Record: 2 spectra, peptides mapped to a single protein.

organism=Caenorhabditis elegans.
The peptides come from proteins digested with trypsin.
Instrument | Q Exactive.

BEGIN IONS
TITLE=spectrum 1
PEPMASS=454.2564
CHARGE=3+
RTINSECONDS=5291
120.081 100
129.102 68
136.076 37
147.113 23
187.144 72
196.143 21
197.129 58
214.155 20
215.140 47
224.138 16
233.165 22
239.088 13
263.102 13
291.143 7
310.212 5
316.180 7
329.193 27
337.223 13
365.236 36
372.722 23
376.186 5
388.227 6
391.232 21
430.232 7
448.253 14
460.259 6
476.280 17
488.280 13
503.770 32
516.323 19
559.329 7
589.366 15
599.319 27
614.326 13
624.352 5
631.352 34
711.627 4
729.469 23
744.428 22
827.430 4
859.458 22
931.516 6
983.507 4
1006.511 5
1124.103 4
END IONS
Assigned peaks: 147.113 y1, 516.323 y4, 631.352 y5, 316.180 y5^2, 744.428 y6, 372.722 y6^2, 859.458 y7, 430.232 y7^2, 503.770 y8^2, 129.102 y1-H2O, 614.326 y5-NH3, 224.138 b2-H2O, 337.223 b3-H2O, 599.319 b5-H2O, 827.430 b7-H2O, 214.155 a2, 448.253 precursor-H2O^3, 263.102 internal FD, 376.186 internal IFD, 120.081 F immonium
Top candidate: QIIFDLDNVRK - 99%

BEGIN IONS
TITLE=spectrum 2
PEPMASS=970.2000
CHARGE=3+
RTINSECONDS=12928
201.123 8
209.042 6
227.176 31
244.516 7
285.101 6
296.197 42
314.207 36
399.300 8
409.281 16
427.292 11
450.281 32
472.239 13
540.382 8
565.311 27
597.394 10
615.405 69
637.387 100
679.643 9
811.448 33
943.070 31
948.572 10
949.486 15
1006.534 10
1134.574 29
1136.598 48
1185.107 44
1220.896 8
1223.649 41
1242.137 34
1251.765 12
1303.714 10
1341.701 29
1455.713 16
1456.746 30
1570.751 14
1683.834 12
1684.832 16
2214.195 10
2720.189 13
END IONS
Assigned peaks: 450.281 y3, 565.311 y4, 811.448 y6, 1136.598 y9, 1223.649 y10, 1455.713 y12, 1570.751 y13, 1683.834 y14, 949.486 y16^2, 1134.574 y19^2, 1185.107 y20^2, 1341.701 y23^2, 227.176 b2, 314.207 b3, 427.292 b4, 540.382 b5, 296.197 b3-H2O, 409.281 b4-H2O, 201.123 internal LS, 472.239 internal LTEQ, 1684.832 y14 isotope
Top candidate: ILSLLTEQITLLDTMSPLDFVDFRK - 99%

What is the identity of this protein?
Tryptophan 2,3-dioxygenase (tdo-2, Q09474).

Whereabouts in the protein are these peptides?
QIIFDLDNVRK (82-92), ILSLLTEQITLLDTMSPLDFVDFRK (117-141).

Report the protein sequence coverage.
They cover 9% of the protein, 36 of its 403 residues.